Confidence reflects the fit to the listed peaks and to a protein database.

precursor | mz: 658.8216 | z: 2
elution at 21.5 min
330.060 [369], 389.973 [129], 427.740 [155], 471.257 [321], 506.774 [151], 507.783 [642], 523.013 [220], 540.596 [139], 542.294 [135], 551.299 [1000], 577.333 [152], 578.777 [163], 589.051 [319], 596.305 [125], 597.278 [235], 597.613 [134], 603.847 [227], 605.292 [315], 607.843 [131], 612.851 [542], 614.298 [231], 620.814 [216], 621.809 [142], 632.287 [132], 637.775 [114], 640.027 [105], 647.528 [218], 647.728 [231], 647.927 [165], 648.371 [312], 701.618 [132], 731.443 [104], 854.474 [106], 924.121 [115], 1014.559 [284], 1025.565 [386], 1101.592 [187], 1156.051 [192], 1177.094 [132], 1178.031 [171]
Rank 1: LGGPEAAKSDETAA
Estimated probability: 60%
Neutral mass: 1315.629 Da
What each peak is: b(7) (596.305) | b(12)++ (578.777) | b(13)++ (614.298) | b(13)-H2O++ (605.292)

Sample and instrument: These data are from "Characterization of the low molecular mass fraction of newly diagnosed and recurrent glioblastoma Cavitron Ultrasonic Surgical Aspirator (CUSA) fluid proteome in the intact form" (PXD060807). Taxonomy: Homo sapiens. CUSA fluid centrifuged and pooled; 50 µg protein diluted in 0.1% formic acid and filtered through a 10 kDa FASP device; filtrate lyophilized and analysed undigested by nanoLC C18, Orbitrap Elite positive ESI, top-20 CID DDA. The sample: material: CUSA fluid from 5-ALA positive periphery; clinical group: newly diagnosed glioblastoma; extract: <10 kDa filtrate, intact peptides (FASP); pooling: pooled across patients. Which protease was used? None; the peptides were measured undigested. What were the spectra measured on? LTQ Orbitrap Elite.